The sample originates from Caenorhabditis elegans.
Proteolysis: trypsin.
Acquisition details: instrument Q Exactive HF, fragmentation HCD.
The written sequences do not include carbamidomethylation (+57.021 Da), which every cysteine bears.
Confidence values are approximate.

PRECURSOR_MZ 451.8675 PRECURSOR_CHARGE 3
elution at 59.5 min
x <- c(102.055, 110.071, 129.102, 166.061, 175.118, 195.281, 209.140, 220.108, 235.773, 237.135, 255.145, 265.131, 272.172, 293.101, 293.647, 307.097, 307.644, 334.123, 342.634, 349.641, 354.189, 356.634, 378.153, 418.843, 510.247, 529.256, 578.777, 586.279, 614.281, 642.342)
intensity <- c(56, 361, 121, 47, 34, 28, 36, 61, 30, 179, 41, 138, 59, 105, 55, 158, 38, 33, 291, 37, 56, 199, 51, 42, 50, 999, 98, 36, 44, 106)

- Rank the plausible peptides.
  VHS[Phospho]NGHLPCPR
Confidence in the match: 99%

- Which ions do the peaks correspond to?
  529.256	y4
110.071	Imm-H
356.634	b6++
237.135	b2
265.131	y4++
642.342	y5
578.777	y10-H3PO4++
272.172	y2
510.247	y9-H3PO4++
614.281	b6-H3PO4
418.843	y10+++
255.145	y2-NH3
307.644	b6-H3PO4++
209.140	a2
175.118	y1